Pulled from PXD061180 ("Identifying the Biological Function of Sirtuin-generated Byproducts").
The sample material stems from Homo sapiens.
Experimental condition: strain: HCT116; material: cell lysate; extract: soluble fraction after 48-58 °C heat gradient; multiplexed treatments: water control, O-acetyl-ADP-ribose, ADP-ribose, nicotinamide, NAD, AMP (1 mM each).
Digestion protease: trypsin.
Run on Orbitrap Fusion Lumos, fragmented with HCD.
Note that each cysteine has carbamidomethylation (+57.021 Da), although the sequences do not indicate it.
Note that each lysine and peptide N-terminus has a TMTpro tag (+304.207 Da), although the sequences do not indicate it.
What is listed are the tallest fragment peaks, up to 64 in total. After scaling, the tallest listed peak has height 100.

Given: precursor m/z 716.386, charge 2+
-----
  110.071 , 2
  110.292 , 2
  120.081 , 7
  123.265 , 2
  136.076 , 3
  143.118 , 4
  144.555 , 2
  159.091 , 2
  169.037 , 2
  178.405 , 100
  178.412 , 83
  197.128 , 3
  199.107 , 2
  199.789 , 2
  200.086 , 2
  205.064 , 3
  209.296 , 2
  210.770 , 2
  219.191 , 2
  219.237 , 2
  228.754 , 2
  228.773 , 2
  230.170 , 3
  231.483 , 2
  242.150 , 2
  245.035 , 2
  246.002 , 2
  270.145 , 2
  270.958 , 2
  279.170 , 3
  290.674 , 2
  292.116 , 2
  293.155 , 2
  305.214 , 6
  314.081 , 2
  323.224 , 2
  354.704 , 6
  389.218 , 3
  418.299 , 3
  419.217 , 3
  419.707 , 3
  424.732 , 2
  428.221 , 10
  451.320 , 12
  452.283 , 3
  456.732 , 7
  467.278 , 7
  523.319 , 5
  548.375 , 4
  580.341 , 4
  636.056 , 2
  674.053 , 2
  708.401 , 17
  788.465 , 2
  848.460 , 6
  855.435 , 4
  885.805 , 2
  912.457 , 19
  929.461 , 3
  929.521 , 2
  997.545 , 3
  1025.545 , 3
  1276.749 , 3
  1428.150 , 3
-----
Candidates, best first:
* FAGQM[Oxidation]GIQLF: 0.99
Calculated mass: 1430.7553 Da | Backbone bonds with an ion: 8 of 9 | From protein: Ras-related protein Rab-35 (RAB35, Q15286) | Precursor neutral mass: 1430.757 Da | Peptide ends: one end was not made by the enzyme | Order not shown by the fragments: L9-F10
Marked peaks:
imm(F): 120.081
y2: 279.170
whole tag: 305.214
y3-H2O: 389.218
b1: 452.283
b2: 523.319
b3: 580.341
b4: 708.401
b6-CH4SO: 848.460
b5: 855.435
b6: 912.457
a7: 997.545
b7: 1025.545